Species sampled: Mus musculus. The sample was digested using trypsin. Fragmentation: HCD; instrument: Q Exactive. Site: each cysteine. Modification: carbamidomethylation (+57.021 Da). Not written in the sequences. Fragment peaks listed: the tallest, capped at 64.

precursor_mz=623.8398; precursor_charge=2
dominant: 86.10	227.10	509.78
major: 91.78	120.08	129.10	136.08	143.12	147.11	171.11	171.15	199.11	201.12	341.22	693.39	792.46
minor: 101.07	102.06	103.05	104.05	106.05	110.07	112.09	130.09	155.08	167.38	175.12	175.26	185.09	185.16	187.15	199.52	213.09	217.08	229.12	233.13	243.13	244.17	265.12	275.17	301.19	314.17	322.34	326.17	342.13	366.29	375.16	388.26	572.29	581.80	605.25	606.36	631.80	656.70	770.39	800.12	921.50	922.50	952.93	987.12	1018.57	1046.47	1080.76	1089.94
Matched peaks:
86.10,imm L/I
101.07,imm Q
102.06,imm E
120.08,imm F
129.10,y1-H2O
130.09,y1-NH3
147.11,y1
201.12,a2
229.12,b2
275.17,y2
326.17,b3
342.13,int(DPE)
388.26,y3
509.78,y9^2
606.36,y5
693.39,y6
792.46,y7
921.50,y8
1018.57,y9
Putative peptide: IDPEVSAFLQK
Probability correct: 99%
Other possibilities: none close
PTMs: none; Elemental formula: C57H91N13O18; Precursor error: +3.6 ppm; Bonds covered: 8 of 10; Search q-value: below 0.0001; Source protein: Phosphomannomutase 1 (Pmm1, O35621); Residues: 31-41; Taxon: Mus musculus; Observed mass: 1245.665 Da; Order not fixed by the main ion series: I1-D2, A7-F8